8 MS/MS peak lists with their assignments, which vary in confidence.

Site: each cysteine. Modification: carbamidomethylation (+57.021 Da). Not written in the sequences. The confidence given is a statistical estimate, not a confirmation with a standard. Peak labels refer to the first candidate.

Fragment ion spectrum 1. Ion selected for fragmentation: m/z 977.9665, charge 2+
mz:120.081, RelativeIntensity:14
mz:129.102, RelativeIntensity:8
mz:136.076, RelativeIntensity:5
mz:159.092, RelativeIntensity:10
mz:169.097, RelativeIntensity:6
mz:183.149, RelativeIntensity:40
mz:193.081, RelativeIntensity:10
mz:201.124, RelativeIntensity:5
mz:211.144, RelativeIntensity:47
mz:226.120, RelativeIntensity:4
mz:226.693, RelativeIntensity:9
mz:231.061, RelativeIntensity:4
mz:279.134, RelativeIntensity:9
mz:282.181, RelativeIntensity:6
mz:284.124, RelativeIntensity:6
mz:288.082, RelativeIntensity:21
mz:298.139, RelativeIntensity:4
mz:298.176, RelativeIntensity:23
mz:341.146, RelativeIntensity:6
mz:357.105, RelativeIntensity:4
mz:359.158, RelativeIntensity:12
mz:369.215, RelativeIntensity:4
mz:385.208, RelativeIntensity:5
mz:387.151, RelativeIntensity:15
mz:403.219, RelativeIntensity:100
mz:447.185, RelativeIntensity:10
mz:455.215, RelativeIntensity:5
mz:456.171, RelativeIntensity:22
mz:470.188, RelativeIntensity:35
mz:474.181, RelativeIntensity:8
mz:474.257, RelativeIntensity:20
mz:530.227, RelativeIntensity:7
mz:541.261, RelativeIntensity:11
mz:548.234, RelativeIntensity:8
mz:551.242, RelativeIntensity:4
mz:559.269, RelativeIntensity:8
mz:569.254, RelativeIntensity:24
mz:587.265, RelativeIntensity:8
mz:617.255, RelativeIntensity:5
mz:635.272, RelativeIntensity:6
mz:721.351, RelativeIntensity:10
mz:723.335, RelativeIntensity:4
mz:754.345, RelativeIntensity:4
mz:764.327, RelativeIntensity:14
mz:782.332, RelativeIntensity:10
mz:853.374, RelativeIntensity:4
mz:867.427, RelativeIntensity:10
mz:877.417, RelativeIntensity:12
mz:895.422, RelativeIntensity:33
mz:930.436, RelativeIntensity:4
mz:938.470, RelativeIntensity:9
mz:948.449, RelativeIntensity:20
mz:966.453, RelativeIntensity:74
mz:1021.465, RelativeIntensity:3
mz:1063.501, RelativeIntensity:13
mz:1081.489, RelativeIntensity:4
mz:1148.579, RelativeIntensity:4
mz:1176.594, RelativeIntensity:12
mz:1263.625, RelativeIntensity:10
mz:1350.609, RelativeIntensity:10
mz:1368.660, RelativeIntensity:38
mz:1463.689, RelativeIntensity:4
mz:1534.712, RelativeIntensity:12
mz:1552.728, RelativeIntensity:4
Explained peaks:
403.22,y4
1368.66,y13
569.25,b6-H2O
298.18,int SIP
456.17,b5-H2O
288.08,b3
474.26,y5
387.15,b4
120.08,imm. F
359.16,a4
1534.71,b15-H2O
447.19,int PGEY
193.08,y2
548.23,int PGEYT
474.18,b5
587.27,b6
559.27,a6
282.18,int LAP
284.12,int PGE
136.08,imm. Y
385.21,y4-H2O
231.06,b2
1552.73,b15
723.34,b8-H2O
369.22,int APIS
Suggested sequence: DDGVSIPGEYTSFLAPISS 90%
Molecular formula: C87H131N19O32; Theoretical neutral mass: 1953.9208 Da; Precursor error: -1.2 ppm; Taxon: Homo sapiens

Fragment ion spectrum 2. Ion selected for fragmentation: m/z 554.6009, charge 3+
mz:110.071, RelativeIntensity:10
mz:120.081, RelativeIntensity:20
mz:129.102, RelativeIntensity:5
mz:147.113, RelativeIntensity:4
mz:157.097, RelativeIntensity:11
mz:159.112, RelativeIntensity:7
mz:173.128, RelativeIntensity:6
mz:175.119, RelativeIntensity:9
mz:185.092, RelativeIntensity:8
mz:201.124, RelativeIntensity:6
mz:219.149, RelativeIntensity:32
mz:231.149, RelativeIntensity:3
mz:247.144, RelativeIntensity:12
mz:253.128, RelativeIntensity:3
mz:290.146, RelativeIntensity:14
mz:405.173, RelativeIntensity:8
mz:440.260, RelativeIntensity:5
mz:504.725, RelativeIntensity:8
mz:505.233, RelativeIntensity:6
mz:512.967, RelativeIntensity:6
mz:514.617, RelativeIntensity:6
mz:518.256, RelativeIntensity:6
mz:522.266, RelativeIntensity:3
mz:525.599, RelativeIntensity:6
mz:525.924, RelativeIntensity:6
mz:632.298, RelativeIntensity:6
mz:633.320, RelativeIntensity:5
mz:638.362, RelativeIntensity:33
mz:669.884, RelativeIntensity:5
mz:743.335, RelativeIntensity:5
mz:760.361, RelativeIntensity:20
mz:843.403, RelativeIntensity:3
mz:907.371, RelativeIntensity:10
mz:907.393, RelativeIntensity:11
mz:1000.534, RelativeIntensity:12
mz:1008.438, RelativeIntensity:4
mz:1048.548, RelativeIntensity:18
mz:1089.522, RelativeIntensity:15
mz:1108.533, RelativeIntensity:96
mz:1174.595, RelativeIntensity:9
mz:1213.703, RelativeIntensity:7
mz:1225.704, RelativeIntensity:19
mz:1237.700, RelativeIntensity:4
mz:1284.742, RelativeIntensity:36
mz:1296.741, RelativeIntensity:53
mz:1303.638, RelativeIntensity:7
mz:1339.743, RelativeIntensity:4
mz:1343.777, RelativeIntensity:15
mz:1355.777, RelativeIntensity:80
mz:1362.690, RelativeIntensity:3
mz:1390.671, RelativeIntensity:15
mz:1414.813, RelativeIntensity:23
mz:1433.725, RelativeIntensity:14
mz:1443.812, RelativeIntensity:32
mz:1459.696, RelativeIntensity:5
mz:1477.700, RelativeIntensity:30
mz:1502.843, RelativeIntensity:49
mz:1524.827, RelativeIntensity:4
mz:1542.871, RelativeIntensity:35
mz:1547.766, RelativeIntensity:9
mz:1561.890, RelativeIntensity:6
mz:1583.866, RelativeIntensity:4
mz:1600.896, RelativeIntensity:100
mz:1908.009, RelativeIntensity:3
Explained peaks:
638.36,y6
1477.70,y14
1390.67,y13
1000.53,y9
157.10,a2
110.07,imm. H
1174.60,y11
175.12,y1
185.09,b2
1303.64,y12
440.26,y4
1459.70,y14-H2O
Suggested sequence: SPSSESSPQHPTPPAR 99%
Molecular formula: C69H108N22O26; Theoretical neutral mass: 1660.7805 Da; Precursor error: +0.2 ppm; Taxon: Homo sapiens

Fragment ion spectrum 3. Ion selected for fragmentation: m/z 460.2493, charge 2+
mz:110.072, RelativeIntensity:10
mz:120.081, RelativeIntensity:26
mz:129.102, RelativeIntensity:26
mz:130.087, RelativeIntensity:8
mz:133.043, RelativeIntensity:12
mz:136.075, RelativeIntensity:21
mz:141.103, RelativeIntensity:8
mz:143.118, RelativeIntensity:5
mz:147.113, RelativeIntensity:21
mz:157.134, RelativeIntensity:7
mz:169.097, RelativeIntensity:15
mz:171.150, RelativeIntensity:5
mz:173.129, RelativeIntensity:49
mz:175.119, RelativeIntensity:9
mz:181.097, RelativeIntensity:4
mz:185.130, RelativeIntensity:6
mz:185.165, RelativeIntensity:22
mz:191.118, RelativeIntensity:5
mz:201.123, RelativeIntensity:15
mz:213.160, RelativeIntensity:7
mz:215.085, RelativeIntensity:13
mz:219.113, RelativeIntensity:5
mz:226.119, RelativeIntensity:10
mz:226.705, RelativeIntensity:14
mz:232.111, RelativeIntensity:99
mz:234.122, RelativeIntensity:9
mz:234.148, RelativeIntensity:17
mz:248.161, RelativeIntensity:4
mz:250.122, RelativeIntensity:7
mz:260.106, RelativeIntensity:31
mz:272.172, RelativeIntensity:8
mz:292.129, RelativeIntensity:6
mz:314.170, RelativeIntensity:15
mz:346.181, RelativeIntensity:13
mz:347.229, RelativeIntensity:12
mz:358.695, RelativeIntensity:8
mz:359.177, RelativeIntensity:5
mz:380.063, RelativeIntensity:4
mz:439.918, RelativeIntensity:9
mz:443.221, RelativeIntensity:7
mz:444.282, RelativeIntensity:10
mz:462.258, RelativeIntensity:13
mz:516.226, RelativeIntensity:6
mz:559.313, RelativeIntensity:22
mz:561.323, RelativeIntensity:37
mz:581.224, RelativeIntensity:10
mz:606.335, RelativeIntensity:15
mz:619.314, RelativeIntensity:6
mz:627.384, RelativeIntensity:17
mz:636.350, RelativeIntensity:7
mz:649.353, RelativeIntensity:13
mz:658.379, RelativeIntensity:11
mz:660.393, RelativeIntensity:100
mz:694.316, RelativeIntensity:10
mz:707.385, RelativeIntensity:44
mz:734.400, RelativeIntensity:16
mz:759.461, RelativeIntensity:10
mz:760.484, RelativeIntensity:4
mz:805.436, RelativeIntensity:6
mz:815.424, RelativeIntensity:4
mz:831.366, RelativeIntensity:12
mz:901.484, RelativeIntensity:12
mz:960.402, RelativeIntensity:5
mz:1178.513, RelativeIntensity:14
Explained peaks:
660.39,y6
232.11,a2
561.32,y5
260.11,b2
129.10,y1-H2O
147.11,y1
234.15,y2
314.17,int VVD
462.26,y4
133.04,a1
347.23,y3
759.46,y7
130.09,y1-NH3
359.18,b3
Suggested sequence: CVVVDISK 99%
Molecular formula: C39H70N10O13S; Theoretical neutral mass: 918.4845 Da; Precursor error: -0.4 ppm

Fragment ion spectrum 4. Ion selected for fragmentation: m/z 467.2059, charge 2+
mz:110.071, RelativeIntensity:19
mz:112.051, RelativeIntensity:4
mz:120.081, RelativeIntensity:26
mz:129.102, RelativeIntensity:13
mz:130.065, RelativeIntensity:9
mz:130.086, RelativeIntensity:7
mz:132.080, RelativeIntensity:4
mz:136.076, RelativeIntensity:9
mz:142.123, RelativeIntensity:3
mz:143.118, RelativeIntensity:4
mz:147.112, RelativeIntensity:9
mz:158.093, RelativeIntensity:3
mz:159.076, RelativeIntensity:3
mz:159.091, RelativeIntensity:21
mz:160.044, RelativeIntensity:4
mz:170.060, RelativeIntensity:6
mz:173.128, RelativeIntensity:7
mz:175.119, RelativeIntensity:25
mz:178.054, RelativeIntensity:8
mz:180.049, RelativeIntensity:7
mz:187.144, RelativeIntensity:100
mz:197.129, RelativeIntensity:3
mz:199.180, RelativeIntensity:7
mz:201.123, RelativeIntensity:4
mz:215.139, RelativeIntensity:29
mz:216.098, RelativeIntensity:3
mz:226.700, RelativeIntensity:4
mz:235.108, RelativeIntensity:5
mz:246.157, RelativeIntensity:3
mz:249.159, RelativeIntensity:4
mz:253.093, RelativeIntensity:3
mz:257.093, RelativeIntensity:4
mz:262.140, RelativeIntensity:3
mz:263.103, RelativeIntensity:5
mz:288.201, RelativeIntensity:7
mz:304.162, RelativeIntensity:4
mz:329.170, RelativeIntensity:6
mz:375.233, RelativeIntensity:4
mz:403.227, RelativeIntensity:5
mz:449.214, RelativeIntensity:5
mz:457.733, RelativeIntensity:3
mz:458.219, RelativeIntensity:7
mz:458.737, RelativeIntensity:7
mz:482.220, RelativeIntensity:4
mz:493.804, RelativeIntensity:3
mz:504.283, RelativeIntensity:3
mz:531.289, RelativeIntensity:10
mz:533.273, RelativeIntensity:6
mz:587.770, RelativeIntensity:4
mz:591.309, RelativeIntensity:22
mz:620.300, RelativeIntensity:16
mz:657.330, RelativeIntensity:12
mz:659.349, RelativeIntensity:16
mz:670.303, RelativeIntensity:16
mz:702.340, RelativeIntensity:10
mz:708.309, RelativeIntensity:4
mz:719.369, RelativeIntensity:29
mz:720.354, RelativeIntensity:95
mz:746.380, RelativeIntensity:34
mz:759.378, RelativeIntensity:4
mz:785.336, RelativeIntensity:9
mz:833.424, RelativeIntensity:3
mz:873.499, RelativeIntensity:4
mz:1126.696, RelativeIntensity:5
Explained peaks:
120.08,imm. F
670.30,y6
129.10,y1-H2O
785.34,y7
136.08,imm. Y
147.11,y1
130.09,y1-NH3
235.11,a2
263.10,b2
482.22,y4
262.14,y2
Suggested sequence: FDSTGYDK picked at isotope +1 85%
Molecular formula: C41H57N9O16; Theoretical neutral mass: 931.3923 Da

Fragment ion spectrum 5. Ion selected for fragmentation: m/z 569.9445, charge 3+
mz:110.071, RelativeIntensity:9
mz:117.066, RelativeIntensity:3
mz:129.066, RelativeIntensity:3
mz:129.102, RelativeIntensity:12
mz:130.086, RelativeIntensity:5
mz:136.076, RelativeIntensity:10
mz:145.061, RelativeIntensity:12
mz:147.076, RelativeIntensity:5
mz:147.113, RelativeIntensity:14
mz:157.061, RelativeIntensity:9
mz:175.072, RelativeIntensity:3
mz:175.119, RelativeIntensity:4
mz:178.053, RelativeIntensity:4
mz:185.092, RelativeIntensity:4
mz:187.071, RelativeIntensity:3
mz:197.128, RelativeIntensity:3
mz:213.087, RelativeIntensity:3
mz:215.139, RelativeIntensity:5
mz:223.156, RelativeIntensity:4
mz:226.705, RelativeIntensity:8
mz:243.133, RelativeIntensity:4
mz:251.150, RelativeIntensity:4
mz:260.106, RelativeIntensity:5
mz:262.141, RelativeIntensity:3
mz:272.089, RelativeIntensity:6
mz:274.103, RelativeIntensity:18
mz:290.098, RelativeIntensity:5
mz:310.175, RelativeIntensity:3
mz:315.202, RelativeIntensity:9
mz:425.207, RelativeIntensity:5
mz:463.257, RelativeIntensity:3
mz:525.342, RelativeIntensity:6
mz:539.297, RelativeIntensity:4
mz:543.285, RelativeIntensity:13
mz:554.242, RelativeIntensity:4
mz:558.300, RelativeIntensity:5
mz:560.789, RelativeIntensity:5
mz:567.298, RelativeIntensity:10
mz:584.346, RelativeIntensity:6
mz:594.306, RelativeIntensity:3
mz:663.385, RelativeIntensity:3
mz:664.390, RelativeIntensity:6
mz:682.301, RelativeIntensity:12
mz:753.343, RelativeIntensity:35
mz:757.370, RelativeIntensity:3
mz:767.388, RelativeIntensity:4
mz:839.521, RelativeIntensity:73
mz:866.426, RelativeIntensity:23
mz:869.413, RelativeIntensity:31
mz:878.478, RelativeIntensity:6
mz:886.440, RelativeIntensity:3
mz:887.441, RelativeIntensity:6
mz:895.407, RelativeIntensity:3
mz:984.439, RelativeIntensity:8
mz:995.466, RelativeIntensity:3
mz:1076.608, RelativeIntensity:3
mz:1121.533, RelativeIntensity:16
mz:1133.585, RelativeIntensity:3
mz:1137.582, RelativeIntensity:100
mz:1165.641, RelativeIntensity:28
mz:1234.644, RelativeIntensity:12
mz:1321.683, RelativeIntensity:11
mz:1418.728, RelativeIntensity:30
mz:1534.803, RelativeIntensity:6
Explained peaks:
1418.73,y14
147.11,y1
129.10,y1-H2O
1234.64,y12
1321.68,y13
567.30,y11^2
110.07,imm. H
157.06,b2-H2O
315.20,y3
525.34,y5
272.09,b3-H2O
130.09,y1-NH3
290.10,b3
558.30,y11-H2O^2
147.08,a2
767.39,y15^2
175.07,b2
1133.59,y11
Suggested sequence: SSDPSTGPESTHPLPAK 99%
Molecular formula: C72H114N20O28; Theoretical neutral mass: 1706.8111 Da; Precursor error: +0.3 ppm; Taxon: Homo sapiens

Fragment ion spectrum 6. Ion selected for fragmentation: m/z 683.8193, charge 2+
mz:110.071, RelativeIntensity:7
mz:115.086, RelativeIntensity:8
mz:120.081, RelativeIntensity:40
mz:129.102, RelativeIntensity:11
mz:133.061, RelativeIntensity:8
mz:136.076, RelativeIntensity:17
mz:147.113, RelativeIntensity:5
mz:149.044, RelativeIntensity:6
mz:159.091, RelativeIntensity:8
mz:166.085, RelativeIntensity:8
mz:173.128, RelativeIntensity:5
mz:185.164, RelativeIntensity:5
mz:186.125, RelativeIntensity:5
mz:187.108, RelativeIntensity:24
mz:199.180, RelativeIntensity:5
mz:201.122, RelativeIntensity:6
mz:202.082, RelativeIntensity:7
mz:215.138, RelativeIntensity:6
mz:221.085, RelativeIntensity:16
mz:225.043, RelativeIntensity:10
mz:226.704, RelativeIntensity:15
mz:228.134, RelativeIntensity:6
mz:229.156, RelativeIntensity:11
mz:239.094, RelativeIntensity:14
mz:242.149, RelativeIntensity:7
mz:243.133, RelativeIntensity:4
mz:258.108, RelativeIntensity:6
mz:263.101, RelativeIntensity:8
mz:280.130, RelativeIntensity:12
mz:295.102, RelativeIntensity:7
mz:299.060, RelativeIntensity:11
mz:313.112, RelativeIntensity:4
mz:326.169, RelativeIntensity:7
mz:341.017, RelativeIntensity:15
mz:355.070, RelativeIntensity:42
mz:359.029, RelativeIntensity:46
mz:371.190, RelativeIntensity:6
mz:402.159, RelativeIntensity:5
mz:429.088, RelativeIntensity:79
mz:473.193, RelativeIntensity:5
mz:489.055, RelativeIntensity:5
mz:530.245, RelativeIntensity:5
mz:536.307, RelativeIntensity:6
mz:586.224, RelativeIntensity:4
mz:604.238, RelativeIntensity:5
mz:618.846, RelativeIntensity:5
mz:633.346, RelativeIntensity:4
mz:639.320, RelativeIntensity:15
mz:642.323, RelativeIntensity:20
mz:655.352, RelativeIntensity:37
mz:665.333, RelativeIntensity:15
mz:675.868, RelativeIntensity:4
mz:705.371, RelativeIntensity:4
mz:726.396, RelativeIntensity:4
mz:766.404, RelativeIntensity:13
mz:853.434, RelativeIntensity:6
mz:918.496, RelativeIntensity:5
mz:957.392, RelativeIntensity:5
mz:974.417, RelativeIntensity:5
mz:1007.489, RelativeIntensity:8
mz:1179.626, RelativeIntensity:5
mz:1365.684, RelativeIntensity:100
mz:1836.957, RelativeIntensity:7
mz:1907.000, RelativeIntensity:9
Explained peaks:
120.08,imm. F
280.13,y2
263.10,y2-NH3
166.09,y1
202.08,b2
604.24,b6
974.42,b9
473.19,b5
957.39,b9-NH3
402.16,b4
313.11,b3-H2O
586.22,b6-H2O
Suggested sequence: NSEAAMLQELNF 90%
Molecular formula: C58H91N15O21S; Theoretical neutral mass: 1365.6235 Da; Precursor error: +0.4 ppm; Taxon: Homo sapiens

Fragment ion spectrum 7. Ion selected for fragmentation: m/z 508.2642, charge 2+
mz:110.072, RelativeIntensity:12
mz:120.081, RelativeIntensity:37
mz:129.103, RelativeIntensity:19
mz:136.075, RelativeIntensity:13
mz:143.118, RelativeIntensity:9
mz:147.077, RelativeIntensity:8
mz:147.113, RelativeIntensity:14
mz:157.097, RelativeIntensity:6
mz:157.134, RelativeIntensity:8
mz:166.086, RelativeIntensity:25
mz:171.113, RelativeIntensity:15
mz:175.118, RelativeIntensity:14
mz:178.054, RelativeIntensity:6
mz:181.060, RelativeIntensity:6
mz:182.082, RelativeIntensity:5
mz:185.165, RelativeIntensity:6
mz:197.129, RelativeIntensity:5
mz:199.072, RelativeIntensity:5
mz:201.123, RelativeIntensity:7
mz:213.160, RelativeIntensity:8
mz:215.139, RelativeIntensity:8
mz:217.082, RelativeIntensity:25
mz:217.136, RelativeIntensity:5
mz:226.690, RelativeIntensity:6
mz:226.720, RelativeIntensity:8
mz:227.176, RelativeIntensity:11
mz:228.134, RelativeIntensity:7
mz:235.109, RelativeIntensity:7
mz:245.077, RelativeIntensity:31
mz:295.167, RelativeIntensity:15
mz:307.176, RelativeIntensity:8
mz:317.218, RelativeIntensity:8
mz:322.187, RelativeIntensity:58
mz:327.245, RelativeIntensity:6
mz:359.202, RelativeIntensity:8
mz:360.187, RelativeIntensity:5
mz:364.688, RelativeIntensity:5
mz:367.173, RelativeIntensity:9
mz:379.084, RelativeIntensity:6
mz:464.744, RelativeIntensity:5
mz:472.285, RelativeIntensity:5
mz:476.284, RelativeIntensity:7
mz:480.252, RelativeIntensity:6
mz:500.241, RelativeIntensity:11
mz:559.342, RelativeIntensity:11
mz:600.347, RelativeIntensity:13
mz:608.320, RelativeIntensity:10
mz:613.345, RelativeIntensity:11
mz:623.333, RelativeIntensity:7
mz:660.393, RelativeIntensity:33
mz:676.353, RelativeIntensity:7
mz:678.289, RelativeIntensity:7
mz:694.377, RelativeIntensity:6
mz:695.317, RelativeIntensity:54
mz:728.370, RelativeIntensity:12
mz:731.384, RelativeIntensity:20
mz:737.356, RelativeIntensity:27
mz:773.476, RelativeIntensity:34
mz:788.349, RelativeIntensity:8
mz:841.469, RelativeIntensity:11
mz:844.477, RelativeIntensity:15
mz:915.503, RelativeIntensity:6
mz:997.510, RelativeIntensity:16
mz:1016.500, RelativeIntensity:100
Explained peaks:
120.08,imm. F
737.36,b6
166.09,y1
110.07,imm. H
608.32,b5
367.17,b3
480.25,b4
Suggested sequence: TQHLQELF 70%

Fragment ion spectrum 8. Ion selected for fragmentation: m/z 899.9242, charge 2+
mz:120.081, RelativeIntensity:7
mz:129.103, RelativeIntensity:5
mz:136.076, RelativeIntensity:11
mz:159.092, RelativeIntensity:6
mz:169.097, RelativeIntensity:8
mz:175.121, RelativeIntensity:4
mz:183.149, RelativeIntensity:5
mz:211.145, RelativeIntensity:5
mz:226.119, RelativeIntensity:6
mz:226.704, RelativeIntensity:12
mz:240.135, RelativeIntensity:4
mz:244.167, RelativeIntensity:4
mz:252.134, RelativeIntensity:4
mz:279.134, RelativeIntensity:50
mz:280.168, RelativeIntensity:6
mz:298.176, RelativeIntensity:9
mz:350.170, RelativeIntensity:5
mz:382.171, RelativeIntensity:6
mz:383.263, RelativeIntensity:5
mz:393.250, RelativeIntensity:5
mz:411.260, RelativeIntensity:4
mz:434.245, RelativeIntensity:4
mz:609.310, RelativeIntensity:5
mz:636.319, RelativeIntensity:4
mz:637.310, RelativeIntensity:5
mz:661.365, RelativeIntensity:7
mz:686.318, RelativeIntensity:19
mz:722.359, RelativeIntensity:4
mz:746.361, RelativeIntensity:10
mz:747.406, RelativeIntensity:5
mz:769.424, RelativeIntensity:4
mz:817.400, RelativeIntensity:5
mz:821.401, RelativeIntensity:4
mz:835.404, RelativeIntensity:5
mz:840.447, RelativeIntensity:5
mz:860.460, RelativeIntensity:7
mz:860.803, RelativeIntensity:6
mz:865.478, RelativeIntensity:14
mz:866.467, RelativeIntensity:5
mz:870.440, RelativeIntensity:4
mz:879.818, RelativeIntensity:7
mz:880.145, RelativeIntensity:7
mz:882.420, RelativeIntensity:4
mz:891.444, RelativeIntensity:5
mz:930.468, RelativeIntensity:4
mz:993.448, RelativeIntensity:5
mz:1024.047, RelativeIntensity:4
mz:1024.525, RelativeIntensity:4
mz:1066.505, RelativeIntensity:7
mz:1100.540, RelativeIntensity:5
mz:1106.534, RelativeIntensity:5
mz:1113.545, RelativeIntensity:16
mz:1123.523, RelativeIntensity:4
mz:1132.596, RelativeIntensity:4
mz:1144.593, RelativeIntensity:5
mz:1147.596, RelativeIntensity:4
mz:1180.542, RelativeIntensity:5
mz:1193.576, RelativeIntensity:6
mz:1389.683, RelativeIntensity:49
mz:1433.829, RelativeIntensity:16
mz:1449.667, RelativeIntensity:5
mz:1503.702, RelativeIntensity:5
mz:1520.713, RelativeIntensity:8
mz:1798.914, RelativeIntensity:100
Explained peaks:
279.13,y2
686.32,b6
1113.55,y11
136.08,imm. Y
169.10,b2
1520.71,b15
1066.51,b9
159.09,imm. W
226.12,int GPA
1180.54,b11
350.17,y3
1449.67,b14
1503.70,b15-NH3
1123.52,b10
Suggested sequence: APPYQEPPWGGPATAPY 90%
Molecular formula: C86H115N19O24; Theoretical neutral mass: 1797.8362 Da; Precursor error: -1.3 ppm; Taxon: Homo sapiens

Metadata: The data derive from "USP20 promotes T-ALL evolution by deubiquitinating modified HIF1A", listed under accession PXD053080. The sample comes from Homo sapiens. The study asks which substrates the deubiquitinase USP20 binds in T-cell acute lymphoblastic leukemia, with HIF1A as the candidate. Proteins were cut into peptides with trypsin. The mass spectrometer was Orbitrap Exploris 480. Fragment peaks have been charge-reduced to 1+ wherever their charge could be determined.